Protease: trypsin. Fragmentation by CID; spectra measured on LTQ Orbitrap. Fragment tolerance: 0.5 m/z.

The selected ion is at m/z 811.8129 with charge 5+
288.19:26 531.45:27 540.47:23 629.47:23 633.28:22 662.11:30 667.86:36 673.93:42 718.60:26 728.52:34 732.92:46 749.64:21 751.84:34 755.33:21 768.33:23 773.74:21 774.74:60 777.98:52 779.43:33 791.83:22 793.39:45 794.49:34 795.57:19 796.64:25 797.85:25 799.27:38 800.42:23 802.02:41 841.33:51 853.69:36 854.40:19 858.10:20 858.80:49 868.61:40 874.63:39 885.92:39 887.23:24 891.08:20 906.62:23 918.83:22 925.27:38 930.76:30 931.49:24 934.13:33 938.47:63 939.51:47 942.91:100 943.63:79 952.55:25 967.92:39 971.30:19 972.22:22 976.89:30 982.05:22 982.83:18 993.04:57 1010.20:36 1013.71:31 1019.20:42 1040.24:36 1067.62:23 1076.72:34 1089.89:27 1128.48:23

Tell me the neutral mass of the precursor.
Mass (neutral) 4054.028 Da, computed as (m/z − 1.00728) × 5.

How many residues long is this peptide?
Residue count: 33.

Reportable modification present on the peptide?
No modification to report.

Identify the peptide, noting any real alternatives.
GILTLKYPIEHGIVSNWDDMEKIWHHTFYNELR
Conf.: secure

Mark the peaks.
y2	288.19
y4	531.45
y6	841.33
y8++	540.47
y13++	887.23
y26+++	1089.89
b10	1128.48
b11++	633.28
b12++	662.11
b13++	718.60
b16++	868.61
b18++	1019.20
b19++	1076.72
b25+++	993.04
y14++ or b17-H2O++	952.55
y15++ or b18-H2O++	1010.20
y16++ or b19-H2O++	1067.62